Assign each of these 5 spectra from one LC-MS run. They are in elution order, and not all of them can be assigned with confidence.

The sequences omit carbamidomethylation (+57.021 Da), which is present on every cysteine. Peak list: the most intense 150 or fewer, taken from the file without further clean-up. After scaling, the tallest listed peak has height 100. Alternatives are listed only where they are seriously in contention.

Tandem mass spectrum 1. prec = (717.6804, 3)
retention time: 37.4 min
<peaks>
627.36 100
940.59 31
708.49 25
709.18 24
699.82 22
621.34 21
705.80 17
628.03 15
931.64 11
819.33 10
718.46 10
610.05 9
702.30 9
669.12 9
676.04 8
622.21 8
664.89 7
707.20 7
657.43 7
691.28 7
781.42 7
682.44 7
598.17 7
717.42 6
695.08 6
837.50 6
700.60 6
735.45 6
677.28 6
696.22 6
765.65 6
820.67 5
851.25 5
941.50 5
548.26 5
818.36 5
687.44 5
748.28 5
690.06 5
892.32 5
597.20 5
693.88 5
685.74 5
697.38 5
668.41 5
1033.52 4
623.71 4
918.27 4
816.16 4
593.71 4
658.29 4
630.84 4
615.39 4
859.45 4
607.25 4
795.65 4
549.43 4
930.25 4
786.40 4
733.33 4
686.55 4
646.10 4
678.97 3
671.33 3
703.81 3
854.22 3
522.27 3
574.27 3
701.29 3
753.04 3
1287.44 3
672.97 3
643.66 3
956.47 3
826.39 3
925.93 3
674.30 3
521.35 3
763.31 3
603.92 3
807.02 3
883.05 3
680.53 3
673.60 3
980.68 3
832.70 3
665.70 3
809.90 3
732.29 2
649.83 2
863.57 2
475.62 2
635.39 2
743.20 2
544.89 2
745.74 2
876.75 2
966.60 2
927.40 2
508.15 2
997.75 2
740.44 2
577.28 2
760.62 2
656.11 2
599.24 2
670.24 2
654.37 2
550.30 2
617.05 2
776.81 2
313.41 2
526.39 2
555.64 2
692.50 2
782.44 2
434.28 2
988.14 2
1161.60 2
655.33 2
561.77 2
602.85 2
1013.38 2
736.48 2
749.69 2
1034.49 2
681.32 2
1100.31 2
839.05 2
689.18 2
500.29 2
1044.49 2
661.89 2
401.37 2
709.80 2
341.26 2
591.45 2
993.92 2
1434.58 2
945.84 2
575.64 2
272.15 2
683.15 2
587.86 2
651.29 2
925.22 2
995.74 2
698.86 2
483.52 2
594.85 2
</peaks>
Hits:
1) TGLPPSRNSTSSQ(deam)SQTSTASR (low)
2) TGLPPSRN(deam)STSSQSQTSTASR (very low)
Neutral mass: 2150.019 Da
Fragment assignments, taking the likeliest candidate:
434.28: y4
521.35: y5
621.34: y12++
627.36: y18+++
709.18: b7
819.33: y8-H2O
837.50: y8
931.64: y18-H2O++
940.59: y18++

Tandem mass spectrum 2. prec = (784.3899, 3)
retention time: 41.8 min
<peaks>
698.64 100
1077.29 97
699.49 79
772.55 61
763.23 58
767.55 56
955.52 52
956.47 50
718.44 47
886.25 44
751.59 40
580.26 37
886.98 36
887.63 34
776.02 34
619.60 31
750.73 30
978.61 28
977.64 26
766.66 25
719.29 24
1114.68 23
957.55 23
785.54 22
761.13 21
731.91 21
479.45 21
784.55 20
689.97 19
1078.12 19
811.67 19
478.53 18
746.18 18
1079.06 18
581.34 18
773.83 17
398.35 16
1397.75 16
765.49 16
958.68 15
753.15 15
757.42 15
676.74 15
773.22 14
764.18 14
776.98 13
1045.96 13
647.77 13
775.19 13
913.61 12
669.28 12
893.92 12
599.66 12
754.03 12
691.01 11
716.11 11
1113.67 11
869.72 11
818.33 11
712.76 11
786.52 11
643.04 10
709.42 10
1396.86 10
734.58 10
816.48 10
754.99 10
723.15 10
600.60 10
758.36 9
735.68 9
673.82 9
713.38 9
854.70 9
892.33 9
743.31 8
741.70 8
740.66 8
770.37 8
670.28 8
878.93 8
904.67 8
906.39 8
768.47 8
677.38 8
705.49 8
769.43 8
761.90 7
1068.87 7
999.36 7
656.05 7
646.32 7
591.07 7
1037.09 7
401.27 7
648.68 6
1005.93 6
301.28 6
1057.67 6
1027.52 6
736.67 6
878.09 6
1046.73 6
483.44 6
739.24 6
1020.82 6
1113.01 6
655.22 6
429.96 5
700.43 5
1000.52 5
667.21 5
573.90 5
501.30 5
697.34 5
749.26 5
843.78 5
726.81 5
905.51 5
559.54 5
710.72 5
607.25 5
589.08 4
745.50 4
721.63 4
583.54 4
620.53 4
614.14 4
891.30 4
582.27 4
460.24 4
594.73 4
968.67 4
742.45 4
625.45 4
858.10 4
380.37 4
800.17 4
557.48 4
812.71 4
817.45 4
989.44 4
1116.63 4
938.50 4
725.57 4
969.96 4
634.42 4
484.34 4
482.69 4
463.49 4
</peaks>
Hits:
1) TPPQRPPPQGGPGQ(deam)PQGM(ox)QPPGK (very low)
2) TPPQRPPPQ(deam)GGPGQPQGM(ox)QPPGK (very low)
3) TPPQ(deam)RPPPQGGPGQPQGM(ox)QPPGK (very low)
4) TPPQRPPPQGGPGQPQ(deam)GM(ox)QPPGK (very low)
Neutral mass: 2350.148 Da
Fragment assignments, taking the likeliest candidate:
301.28: y3
398.35: y4
557.48: b11++
580.26: b5
581.34: b5 isotope
619.60: y12++
634.42: b13++
676.74: y14++
677.38: b6
689.97: b14-H2O++
698.64: b14++
713.38: y7-NH3
718.44: y21+++
750.73: y22+++
757.42: b7-NH3
758.36: b7-NH3 isotope
811.67: b16++
886.25: y18++
913.61: b18++
955.52: y9
977.64: b19++
1077.29: y21++
1113.67: b11
1396.86: b14

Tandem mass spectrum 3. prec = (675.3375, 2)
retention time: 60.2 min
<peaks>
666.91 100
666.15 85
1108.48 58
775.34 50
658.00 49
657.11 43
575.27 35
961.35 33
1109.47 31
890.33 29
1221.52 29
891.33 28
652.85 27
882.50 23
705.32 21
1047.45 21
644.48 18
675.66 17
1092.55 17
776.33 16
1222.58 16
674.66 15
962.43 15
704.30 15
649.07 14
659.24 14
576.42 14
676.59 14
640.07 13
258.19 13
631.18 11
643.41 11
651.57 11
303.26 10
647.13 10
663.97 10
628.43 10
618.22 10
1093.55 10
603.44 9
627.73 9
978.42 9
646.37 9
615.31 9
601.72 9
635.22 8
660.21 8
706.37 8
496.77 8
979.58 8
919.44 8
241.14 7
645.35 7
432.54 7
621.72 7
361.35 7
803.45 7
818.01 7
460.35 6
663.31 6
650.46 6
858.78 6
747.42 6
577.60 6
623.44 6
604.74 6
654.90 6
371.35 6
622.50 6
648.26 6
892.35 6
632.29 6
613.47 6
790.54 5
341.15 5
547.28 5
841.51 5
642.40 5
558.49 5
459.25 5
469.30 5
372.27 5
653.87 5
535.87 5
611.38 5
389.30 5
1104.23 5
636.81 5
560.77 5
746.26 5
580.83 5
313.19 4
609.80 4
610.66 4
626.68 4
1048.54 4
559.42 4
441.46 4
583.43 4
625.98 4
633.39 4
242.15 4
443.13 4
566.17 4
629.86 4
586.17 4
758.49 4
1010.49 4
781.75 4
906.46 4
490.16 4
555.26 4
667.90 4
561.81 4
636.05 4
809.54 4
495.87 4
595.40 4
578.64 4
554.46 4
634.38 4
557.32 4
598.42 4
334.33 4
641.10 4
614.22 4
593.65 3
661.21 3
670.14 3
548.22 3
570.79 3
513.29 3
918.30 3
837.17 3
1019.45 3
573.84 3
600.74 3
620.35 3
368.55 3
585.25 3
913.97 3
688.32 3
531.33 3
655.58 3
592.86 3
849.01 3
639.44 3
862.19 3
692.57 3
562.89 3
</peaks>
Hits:
1) KLFADAE(me)EEQR (low)
2) KLFADAEE(me)EQR (very low)
3) KLFADAEEE(me)QR (very low)
Neutral mass: 1348.660 Da
Fragment assignments, taking the likeliest candidate:
303.26: y2
389.30: b3
443.13: b4-NH3
460.35: b4
557.32: b5-H2O
575.27: b5
576.42: b5 isotope
646.37: b6
666.15: precursor-H2O++
704.30: y5
775.34: y6
776.33: y6 isotope
890.33: y7
961.35: y8
962.43: y8 isotope
1047.45: b9
1048.54: b9 isotope
1108.48: y9
1109.47: y9 isotope
1221.52: y10
1222.58: y10 isotope

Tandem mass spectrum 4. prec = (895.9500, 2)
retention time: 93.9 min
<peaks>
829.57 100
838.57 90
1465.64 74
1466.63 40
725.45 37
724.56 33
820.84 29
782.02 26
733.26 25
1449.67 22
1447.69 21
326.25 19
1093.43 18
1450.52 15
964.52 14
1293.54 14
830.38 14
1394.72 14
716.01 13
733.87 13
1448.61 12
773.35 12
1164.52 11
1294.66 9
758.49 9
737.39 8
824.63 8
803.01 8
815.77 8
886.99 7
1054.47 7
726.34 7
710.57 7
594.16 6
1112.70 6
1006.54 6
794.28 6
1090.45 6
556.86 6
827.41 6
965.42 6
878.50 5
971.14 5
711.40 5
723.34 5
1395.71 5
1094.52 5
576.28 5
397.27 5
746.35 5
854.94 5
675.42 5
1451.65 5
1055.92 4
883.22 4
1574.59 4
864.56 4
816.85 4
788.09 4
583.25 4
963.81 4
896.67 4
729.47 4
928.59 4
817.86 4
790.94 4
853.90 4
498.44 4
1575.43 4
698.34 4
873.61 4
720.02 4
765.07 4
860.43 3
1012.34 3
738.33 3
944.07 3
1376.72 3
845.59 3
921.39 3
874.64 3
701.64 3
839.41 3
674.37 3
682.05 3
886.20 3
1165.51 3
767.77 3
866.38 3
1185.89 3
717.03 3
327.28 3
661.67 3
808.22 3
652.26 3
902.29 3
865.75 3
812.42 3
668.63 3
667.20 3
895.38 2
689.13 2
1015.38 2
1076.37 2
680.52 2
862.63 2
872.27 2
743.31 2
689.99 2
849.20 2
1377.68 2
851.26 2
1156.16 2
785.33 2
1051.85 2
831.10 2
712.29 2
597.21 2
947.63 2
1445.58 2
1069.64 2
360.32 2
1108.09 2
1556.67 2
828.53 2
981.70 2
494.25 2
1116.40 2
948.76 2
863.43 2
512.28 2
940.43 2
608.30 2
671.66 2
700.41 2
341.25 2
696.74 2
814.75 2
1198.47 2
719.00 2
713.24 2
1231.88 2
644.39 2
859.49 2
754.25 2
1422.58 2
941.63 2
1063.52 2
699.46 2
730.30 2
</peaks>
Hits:
1) TNHQLE(me)NLEAETAPLP (high)
Formula: C77H123N21O28; Share of listed intensity explained: 52%; Neutral mass: 1789.885 Da
Fragment assignments:
326.25: y3
397.27: y4
576.28: b5-H2O
594.16: b5
698.34: y7
699.46: y7 isotope
724.56: b13-H2O++
733.26: b13++
737.39: b6
738.33: b6 isotope
782.02: b14++
827.41: y8
828.53: y8 isotope
829.57: b15-H2O++
838.57: b15++
851.26: b7
940.43: y9
964.52: b8
965.42: b8 isotope
1054.47: y10
1093.43: b9
1094.52: b9 isotope
1164.52: b10
1165.51: b10 isotope
1293.54: b11
1294.66: b11 isotope
1394.72: b12
1395.71: b12 isotope
1447.69: b13-H2O
1465.64: b13
1466.63: b13 isotope

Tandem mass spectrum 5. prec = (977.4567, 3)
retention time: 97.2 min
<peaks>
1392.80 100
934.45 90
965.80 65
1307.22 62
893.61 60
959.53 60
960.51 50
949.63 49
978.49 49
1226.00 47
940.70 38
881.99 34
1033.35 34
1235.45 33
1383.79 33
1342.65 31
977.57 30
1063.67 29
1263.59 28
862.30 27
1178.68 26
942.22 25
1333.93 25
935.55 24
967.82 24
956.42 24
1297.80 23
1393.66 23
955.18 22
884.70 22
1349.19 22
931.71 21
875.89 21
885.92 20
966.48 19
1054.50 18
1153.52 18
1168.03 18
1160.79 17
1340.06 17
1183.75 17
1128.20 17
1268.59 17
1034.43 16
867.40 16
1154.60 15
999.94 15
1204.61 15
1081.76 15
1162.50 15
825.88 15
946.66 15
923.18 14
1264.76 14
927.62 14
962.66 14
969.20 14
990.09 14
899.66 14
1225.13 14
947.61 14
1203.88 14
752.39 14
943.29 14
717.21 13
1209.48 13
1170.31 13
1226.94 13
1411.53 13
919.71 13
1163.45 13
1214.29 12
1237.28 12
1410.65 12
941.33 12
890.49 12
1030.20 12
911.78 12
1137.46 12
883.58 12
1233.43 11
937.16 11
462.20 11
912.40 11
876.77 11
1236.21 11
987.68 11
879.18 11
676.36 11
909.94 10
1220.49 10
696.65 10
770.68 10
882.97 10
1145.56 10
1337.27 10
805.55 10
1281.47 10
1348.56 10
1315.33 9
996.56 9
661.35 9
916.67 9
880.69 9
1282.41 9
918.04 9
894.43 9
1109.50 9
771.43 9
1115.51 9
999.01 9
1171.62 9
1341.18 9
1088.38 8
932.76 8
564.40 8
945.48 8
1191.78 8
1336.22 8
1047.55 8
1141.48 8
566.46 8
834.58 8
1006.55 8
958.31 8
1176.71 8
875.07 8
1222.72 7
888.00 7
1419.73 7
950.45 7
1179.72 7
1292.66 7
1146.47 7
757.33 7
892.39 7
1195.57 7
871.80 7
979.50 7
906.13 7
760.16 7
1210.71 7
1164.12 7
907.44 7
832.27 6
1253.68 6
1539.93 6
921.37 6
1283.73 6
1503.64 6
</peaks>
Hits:
1) SFPAYYTSHVQEEQTEVEETIE(me)ATK (high)
Formula: C129H192N30O48; Share of listed intensity explained: 27%; Neutral mass: 2929.348 Da
Fragment assignments:
462.20: y4
676.36: y6
805.55: y7
834.58: b14++
934.45: y8
935.55: y8 isotope
949.63: b16++
1033.35: y9
1034.43: y9 isotope
1063.67: b18++
1128.20: b19++
1153.52: b10
1154.60: b10 isotope
1162.50: y10
1163.45: y10 isotope
1178.68: b20++
1226.00: b21-H2O++
1235.45: b21++
1263.59: y11
1281.47: b11
1282.41: b11 isotope
1348.56: y23++
1383.79: b24-H2O++
1392.80: b24++
1410.65: b12
1411.53: b12 isotope
1503.64: y13-NH3

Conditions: The sample was obtained from Mus musculus. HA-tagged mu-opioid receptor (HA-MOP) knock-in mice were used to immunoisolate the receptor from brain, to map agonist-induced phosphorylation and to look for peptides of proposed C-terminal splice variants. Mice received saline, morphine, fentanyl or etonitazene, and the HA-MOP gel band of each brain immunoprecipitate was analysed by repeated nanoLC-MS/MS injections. Sample details: material: brain HA immunoprecipitate, HA-MOP gel band; genotype: HA-MOP knock-in (HA-tagged Oprm1); treatment: etonitazene; dose: 30 µg/kg i.p; time: 30 min; extract: anti-HA immunoprecipitation, in-gel tryptic digest. Digest: trypsin. For these measurements the instrument was LTQ Orbitrap Velos and fragmentation was done by CID. Expect fragment mass errors of up to 0.5 m/z.